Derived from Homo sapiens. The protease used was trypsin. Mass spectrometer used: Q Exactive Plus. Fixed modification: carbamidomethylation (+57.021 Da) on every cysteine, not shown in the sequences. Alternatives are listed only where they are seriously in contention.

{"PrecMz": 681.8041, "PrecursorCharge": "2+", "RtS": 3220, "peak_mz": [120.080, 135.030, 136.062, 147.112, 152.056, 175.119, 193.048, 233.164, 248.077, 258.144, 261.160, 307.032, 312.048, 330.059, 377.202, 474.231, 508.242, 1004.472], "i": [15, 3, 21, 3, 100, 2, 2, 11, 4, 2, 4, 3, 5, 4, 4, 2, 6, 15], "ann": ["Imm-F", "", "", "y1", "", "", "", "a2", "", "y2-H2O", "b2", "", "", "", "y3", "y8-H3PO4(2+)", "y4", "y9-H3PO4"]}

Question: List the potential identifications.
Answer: LFGS[+79.9663]QEIMTEK [0.99]

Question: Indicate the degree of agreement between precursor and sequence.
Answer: The theoretical m/z is 681.8042, which gives an error of -0.1 ppm.